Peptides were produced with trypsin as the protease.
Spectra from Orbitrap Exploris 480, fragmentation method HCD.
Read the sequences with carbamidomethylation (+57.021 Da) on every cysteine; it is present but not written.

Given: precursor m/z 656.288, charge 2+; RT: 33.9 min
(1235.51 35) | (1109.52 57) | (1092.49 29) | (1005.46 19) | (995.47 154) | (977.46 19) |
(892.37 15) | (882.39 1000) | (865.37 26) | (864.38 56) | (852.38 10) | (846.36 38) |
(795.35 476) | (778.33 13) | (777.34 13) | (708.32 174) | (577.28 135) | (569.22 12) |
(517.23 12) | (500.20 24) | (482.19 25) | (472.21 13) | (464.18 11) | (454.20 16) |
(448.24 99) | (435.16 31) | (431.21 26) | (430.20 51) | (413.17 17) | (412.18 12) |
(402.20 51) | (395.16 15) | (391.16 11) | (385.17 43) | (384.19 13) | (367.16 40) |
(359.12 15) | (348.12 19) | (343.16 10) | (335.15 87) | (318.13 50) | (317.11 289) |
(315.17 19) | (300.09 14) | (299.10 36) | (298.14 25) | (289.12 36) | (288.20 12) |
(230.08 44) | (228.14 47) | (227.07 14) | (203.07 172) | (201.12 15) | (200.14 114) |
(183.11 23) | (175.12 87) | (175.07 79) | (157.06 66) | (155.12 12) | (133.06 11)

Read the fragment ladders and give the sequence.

For precursor m/z 656.288 and charge 2+: neutral mass 1310.561 Da.

In the y series, reading runs from the C-terminus and begins at water plus a proton (19.018):
y1 175.12: +156.10 = R
y2 335.15: +160.03 = C(+57.02)
y3 448.24: +113.09 = L/I
y4 577.28: +129.04 = E
y5 708.32: +131.04 = M
y6 795.35: +87.03 = S
y7 882.39: +87.04 = S
y8 995.47: +113.08 = L/I
y9 1109.52: +114.05 = N
Between the last y ion and the whole peptide (MH+): 202.05 = a gap consistent with D + S

Reading the b ions from the N-terminus, with a proton (1.007) as the start:
b2 203.07: +202.06 = a gap consistent with A + M, or D + S
b3 317.11: +114.04 = N
b4 430.20: +113.09 = L/I
b5 517.23: +87.03 = S

These steps get as far as <gap 202.06>NLSSMELCR, leaving the gaps open. L = Leu or Ile.

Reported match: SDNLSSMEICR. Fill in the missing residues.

The gap of 202.06 is SD, calculated 202.059.
The peptide's calculated mass is 1310.559 Da.

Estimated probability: 0.99
Peak identities:
  175.12 y1
  335.15 y2
  448.24 y3
  577.28 y4
  708.32 y5
  795.35 y6
  882.39 y7
  995.47 y8
  1109.52 y9
  203.07 b2
  317.11 b3
  430.20 b4
  517.23 b5
  318.13 y2-NH3
  431.21 y3-NH3
  777.34 y6-H2O
  778.33 y6-NH3
  864.38 y7-H2O
  865.37 y7-NH3
  977.46 y8-H2O
  1092.49 y9-NH3
  299.10 b3-H2O
  300.09 b3-NH3
  412.18 b4-H2O
  413.17 b4-NH3
  500.20 b5-NH3
  175.07 a2
  289.12 a3
  402.20 a4
  183.11 int. LS-H2O
  200.14 int. NL-CO
  201.12 int. LS
  228.14 int. NL
  230.08 int. DN
  315.17 int. NLS
  343.16 int. DNL
  348.12 int. SME
  435.16 int. SSME